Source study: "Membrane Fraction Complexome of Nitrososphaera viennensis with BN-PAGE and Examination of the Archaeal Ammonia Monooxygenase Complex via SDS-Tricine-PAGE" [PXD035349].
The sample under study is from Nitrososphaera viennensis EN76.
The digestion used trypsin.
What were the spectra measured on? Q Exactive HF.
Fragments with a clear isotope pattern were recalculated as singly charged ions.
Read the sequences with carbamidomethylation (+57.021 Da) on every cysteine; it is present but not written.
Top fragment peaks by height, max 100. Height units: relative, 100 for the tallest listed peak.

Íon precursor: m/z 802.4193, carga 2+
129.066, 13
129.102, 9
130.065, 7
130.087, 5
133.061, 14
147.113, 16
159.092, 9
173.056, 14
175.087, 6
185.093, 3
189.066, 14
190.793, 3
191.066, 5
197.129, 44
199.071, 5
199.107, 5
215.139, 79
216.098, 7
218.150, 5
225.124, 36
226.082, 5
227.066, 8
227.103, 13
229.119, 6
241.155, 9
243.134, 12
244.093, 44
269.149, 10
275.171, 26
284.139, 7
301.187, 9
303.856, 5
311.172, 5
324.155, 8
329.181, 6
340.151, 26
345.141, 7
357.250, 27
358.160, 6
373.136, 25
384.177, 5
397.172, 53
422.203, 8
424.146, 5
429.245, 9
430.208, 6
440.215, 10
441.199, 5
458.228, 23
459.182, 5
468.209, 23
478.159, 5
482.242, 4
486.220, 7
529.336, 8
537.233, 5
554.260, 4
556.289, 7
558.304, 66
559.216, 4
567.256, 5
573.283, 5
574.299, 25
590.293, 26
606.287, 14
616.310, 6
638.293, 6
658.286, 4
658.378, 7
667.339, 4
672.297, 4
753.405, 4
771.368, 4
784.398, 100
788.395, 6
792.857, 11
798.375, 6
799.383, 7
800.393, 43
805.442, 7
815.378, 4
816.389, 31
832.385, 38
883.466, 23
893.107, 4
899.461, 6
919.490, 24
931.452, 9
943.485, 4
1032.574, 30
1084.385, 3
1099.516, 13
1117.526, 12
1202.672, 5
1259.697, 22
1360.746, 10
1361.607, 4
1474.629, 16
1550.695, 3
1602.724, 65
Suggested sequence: DQTGGILNFETAPLK (confidence 99%)
Modifications: none; Calculated mass: 1602.8253 Da; Precursor error: -0.8 ppm; Protein: Putative cupredoxin (NVIE_003680, A0A060HCU8); Protein's organism: Nitrososphaera viennensis; Order not fixed by the main ion series: D1-Q2, T11-A12, P13-L14
Labelled peaks: 129.102 -> y1-H2O; 130.087 -> y1-NH3; 147.113 -> y1; 216.098 -> a2; 226.082 -> b2-H2O; 227.066 -> b2-NH3; 244.093 -> b2; 345.141 -> b3; 357.250 -> y3; 459.182 -> b5; 529.336 -> y5; 554.260 -> b6-H2O; 658.378 -> y6; 667.339 -> b7-H2O; 805.442 -> y7; 919.490 -> y8; 1032.574 -> y9; 1202.672 -> y11; 1259.697 -> y12; 1360.746 -> y13